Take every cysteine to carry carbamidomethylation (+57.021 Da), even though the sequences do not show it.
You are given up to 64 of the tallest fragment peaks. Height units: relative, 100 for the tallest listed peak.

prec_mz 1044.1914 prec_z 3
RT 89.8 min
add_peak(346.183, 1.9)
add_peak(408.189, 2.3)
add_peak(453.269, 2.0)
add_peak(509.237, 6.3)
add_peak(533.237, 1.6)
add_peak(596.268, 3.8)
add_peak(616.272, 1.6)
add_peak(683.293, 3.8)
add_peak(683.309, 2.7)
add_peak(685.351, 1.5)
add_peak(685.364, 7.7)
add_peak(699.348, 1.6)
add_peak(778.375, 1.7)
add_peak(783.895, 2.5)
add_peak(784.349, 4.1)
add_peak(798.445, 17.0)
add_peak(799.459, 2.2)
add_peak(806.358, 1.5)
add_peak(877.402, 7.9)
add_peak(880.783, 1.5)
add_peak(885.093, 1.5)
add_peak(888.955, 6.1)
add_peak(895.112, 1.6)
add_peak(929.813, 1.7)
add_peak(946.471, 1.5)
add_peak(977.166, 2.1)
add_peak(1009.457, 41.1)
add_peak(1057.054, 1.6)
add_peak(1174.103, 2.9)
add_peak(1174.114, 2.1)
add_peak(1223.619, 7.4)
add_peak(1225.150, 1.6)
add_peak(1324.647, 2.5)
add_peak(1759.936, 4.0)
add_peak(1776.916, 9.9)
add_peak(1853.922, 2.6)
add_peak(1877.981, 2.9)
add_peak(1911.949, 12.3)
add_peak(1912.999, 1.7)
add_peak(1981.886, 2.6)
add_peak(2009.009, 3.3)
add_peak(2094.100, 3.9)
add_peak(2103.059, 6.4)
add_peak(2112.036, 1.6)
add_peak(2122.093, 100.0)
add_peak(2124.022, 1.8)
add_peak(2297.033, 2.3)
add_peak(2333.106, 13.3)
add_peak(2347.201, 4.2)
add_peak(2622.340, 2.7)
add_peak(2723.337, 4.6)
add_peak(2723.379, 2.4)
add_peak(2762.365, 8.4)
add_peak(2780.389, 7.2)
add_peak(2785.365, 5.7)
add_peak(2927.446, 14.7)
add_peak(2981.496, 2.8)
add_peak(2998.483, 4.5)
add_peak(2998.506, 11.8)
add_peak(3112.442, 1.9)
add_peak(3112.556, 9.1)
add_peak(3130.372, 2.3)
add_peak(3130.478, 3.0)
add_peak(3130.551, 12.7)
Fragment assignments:
| m/z | ion |
|---|---|
| 408.19 | y4 |
| 509.24 | y5 |
| 596.27 | y6 |
| 683.29 | y7 |
| 784.35 | y8 |
| 1009.46 | y10 |
| 2333.11 | y23 |
| 1223.62 | y24++ |
| 2785.37 | y27 |
| 346.18 | b3 |
| 685.36 | b6 |
| 798.45 | b7 |
| 1911.95 | b18 |
| 2009.01 | b19 |
| 2122.09 | b20 |
| 2347.20 | b22 |
| 1174.10 | b22++ |
| 2622.34 | b25 |
| 2723.38 | b26 |
| 2780.39 | b27 |
| 2927.45 | b28 |
| 2998.48 | b29 |
| 2762.37 | b27-H2O |
| 2981.50 | b29-NH3 |
| 2094.10 | a20 |
| 3130.55 | prec |
| 453.27 | int. PELI |
Top candidate: MITPELIPSPFAAQGDKDPIPQTSSTGFAN (90%)
Elemental formula: C139H216N34O46S
Theoretical neutral mass: 3129.5329 Da
Mass error: +6.2 ppm
Bond coverage: 14 of 29
From protein: Tail fiber protein (A0AB39AI84)
Location: 1-30
Precursor neutral mass: 3129.552 Da
Termini: one end was not made by the enzyme
Residues the ladder does not order: M1-T3, P4-L6, P8-D18, P21-Q22

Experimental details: The peptides come from proteins digested with trypsin. Acquisition instrument: timsTOF HT.